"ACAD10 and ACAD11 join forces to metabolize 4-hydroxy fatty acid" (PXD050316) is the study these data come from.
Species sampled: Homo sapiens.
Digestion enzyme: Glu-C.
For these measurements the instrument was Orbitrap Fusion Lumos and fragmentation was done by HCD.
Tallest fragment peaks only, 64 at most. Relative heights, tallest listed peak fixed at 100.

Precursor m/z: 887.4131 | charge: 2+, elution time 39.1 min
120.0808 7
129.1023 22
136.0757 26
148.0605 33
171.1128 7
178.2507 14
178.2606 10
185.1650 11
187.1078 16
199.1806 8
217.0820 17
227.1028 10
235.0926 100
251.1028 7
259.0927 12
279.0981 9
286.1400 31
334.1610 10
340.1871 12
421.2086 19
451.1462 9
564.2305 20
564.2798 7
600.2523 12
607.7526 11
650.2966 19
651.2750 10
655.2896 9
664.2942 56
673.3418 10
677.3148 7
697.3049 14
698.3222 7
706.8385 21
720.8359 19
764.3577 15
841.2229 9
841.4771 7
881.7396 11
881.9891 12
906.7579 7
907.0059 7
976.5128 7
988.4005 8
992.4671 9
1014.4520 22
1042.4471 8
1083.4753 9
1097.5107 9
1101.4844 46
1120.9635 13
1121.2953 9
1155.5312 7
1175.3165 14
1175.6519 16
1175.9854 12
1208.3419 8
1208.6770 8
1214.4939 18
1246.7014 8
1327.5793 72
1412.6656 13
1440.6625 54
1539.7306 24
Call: LGDYDLAEHSPELVSE
Confidence in the match: confident
Formula: C77H116N18O30
Calculated mass: 1772.8105 Da
Mass error: +0.7 ppm
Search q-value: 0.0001
Source protein: Band 4.1-like protein 5 (EPB41L5, Q9HCM4)
Taxon: Homo sapiens
Stretches of unproven order: L1-G2, Y4-D5, A7-H9, P11-E12
Interpreted peaks: 235.0926 y2 | 1327.5793 b12 | 664.2942 b12^2 | 1440.6625 b13 | 1101.4844 b10 | 148.0605 y1 | 286.1400 b3 | 136.0757 immonium Y | 1539.7306 b14 | 1014.4520 b9 | 564.2305 b5 | 720.8359 b13^2 | 217.0820 y2-18 | 187.1078 int VS | 1412.6656 a13 | 340.1871 int PEL | 227.1028 int PE | 334.1610 y3 | 673.3418 y6 | 655.2896 b12-18^2 | 1083.4753 b10-18 | 451.1462 int GDYD | 1097.5107 y10 | 279.0981 int DY | 677.3148 b6 | 171.1128 b2 | 251.1028 int DY-28